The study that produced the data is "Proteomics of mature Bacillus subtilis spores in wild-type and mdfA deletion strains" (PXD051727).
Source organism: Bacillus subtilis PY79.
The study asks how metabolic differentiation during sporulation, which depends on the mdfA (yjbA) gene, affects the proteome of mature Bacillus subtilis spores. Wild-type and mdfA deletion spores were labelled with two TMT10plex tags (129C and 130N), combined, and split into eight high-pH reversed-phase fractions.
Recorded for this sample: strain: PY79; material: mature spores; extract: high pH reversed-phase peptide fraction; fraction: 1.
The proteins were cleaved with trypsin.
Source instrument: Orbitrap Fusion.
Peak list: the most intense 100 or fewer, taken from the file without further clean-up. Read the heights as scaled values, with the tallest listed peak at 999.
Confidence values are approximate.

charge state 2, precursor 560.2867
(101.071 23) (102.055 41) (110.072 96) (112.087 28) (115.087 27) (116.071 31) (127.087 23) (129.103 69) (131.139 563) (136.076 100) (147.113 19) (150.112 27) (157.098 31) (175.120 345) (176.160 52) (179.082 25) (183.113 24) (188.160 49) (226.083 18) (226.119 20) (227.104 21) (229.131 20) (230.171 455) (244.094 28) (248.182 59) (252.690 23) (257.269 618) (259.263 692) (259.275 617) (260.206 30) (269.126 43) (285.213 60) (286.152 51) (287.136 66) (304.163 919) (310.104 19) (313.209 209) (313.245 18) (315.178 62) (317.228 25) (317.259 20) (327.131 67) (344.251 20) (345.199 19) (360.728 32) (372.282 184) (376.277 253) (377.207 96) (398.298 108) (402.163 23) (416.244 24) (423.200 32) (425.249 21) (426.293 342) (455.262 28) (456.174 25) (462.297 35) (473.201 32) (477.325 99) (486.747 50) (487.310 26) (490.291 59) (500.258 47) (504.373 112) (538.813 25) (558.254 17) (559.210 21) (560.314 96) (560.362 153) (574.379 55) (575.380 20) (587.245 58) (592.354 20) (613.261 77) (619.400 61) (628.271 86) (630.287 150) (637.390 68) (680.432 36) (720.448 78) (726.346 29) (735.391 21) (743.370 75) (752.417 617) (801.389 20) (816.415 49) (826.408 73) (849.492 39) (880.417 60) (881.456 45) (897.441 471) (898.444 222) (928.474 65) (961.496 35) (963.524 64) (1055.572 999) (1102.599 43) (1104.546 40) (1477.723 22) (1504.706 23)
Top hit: [+229.1629]-M[+15.9949]IPNDER
How sure: good, 95%
Mods: a TMT 6/10/11-plex tag on the N-terminus and oxidation on M1
Molecular formula: C43[13C]4H79N12[15N]O16S
Calculated monoisotopic mass: 1118.5593 Da
Error: -0.4 ppm
Intensity explained: 36%
Source protein: Probable queuosine precursor transporter (ypdP, P54163)
Organism: Bacillus subtilis
Ion assignments: 102.055: Imm-E, 112.087: Imm-R-17, 131.139: reporter ion, 175.120: y(1), 230.171: whole tag, 286.152: y(2)-18, 287.136: y(2)-17, 304.163: y(2), 377.207: b(1), 402.163: y(3)-17, 426.293: b(2)-64, 462.297: a(2), 490.291: b(2), 613.261: y(5)-17, 630.287: y(5), 637.390: b(4)-64, 726.346: y(6)-17, 743.370: y(6), 752.417: b(5)-64, 816.415: b(5), 881.456: b(6)-64